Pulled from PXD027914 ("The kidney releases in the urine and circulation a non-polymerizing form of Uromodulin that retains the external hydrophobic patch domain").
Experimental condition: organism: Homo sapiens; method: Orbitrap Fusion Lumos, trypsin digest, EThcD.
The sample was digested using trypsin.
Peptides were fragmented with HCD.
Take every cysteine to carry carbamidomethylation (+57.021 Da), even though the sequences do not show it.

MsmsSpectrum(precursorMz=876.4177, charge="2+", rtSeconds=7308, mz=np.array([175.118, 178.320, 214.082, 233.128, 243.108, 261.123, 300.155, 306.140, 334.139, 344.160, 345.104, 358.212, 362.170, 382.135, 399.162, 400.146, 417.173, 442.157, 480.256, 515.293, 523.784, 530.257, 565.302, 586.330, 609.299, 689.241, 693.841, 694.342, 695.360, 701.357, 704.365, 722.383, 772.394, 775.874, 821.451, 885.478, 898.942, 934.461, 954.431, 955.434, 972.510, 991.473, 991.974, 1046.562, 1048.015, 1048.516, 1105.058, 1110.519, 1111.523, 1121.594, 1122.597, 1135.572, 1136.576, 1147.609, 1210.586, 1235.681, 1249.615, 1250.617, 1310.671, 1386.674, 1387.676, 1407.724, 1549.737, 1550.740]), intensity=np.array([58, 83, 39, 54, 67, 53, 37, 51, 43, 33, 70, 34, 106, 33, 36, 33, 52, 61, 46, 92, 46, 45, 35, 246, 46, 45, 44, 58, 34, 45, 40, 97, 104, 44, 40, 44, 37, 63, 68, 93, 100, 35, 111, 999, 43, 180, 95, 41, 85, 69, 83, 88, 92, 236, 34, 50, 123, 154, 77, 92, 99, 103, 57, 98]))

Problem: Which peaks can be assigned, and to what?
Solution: 175.118 -> y(1); 480.256 -> y(4); 609.299 -> y(5); 722.383 -> y(6); 821.451 -> y(7); 1046.562 -> y(9); 523.784 -> y(9)++; 1147.609 -> y(10); 1310.671 -> y(11); 1407.724 -> y(12); 704.365 -> y(12)++; 345.104 -> b(3); 442.157 -> b(4); 565.302 -> y(10)-H2O++; 695.360 -> y(12)-H2O++; 689.241 -> b(6)-NH3; 344.160 -> int. PYT-H2O; 362.170 -> int. PYT

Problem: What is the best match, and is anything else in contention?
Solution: DDNPYTPQVLESAFR
How sure: secure

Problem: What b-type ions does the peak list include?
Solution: b3 and b4.

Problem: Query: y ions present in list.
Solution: y1, y4, y5, y6, y7, y9, y10, y11 and y12.

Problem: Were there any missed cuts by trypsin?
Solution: It has none.